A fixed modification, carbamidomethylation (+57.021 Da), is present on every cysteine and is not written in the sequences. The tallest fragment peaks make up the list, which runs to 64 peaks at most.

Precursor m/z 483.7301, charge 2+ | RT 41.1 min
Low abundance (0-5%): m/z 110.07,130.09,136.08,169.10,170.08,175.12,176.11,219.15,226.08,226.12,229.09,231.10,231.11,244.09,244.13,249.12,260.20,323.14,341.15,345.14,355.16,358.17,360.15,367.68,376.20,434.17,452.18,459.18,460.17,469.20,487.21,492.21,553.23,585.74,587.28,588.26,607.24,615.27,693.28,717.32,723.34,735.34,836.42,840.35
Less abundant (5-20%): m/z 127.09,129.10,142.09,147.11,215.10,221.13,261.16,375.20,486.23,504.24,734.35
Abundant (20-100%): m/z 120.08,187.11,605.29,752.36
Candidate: DVFTENNK
Probability: 0.99
Lower-ranked matches: none close
Modified residues: none
Elemental formula: C41H63N11O16
Calculated monoisotopic mass: 965.4454 Da
Share of listed intensity explained: 83%
Bonds covered: 6 of 7
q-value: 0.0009
Protein match: Aminotransferase class V-fold PLP-dependent enzyme (GQ588_14475, A0A857DK66)
Neutral mass: 965.446 Da
Order taken from the database: D1-V2
Fragment annotation:
* 120.08 = F immonium
* 129.10 = y1-H2O
* 130.09 = y1-NH3
* 147.11 = y1
* 187.11 = a2
* 215.10 = b2
* 221.13 = internal FT-CO
* 226.08 = internal EN-H2O
* 229.09 = internal NN
* 231.10 = internal TE
* 231.11 = internal FT-H2O
* 244.09 = internal EN
* 244.13 = y2-NH3
* 249.12 = internal FT
* 261.16 = y2
* 345.14 = internal TEN
* 358.17 = y3-NH3
* 367.68 = y6-H2O^2
* 375.20 = y3
* 459.18 = internal TENN
* 486.23 = y4-H2O
* 487.21 = y4-NH3
* 492.21 = internal FTEN
* 504.24 = y4
* 587.28 = y5-H2O
* 588.26 = y5-NH3
* 605.29 = y5
* 734.35 = y6-H2O
* 735.34 = y6-NH3
* 752.36 = y6

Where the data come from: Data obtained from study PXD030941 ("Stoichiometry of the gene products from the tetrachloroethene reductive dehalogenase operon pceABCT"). Organism of origin: Dehalobacter restrictus. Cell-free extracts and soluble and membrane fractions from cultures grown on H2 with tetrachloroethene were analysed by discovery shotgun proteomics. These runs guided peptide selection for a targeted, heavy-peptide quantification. Digest: trypsin. Fragmentation was carried out by HCD, with Orbitrap Exploris 480 as the instrument.